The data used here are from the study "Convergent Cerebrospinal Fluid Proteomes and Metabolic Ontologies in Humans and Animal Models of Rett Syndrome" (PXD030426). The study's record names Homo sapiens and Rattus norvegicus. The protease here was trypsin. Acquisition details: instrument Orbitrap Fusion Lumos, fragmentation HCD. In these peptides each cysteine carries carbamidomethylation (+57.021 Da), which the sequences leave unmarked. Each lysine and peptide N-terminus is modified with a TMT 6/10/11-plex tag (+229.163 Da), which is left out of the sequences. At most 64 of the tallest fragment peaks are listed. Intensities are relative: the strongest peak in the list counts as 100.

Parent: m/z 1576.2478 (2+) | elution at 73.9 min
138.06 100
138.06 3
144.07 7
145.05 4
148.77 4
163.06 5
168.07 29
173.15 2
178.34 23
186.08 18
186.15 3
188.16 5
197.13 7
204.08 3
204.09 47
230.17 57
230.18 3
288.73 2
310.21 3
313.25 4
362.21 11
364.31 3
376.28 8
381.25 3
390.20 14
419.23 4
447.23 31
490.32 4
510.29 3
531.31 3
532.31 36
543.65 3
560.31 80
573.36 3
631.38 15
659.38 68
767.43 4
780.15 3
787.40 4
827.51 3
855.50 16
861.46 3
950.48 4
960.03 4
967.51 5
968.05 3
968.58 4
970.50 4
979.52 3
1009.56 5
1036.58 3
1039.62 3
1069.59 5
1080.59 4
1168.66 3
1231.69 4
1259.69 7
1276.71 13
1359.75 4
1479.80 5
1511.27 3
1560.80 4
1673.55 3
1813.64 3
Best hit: CGLVPVLAENYN[Glycan:HexNAc2Hex5]K, 0.90
Molecular formula: C127[13C]8H221N21[15N]2O59S; Monoisotopic mass: 3150.4930 Da; Error: -3.8 ppm; Explained intensity: 83%; Bonds covered: 10 of 12; Residues the ladder does not order: P5-V6, N10-Y11
What each peak is: HexNAc fragment oxonium = 138.06 | HexNAc fragment oxonium = 144.07 | HexNAc-2H2O oxonium = 168.07 | HexNAc-H2O oxonium = 186.08 | internal VP = 197.13 | HexNAc oxonium = 204.09 | tag ion = 230.17 | internal LVP = 310.21 | a1 = 362.21 | y1 = 376.28 | internal PVLA = 381.25 | b1 = 390.20 | a2 = 419.23 | b2 = 447.23 | y2 = 490.32 | internal PVLAE = 510.29 | a3 = 532.31 | b3 = 560.31 | a4 = 631.38 | b4 = 659.38 | y4 = 767.43 | a6 = 827.51 | b6 = 855.50 | y6-NH3 = 950.48 | y6 = 967.51 | Y0++ = 968.05 | b7 = 968.58 | b8 = 1039.62 | Y1++ = 1069.59 | y7 = 1080.59 | b9 = 1168.66 | y9-NH3 = 1259.69 | y9 = 1276.71